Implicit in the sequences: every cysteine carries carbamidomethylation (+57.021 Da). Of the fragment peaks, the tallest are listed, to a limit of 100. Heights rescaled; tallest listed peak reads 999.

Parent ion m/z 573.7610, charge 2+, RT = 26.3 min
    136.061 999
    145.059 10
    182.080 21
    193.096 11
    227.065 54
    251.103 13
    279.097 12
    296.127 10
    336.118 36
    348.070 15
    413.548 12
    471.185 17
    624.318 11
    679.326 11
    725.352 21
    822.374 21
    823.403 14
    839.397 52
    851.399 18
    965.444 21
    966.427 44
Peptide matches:
1. SGYNTRATNY (strong)
PTMs: none; Chemical formula: C48H71N15O18; Monoisotopic mass: 1145.5102 Da; Cleavages seen: 7 of 9; Measured neutral mass: 1145.507 Da
Fragment ions:
y7: 839.397
b9: 965.444
y6: 725.352
y1: 182.080
y7-NH3: 822.374
b8: 851.399
a8: 823.403
y2-NH3: 279.097
b6: 679.326
y5: 624.318
b2: 145.059
y2: 296.127

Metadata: Sampled organism(s): Homo sapiens. These are peptides measured without any protease digest. MS/MS on Orbitrap Eclipse, fragmentation by HCD.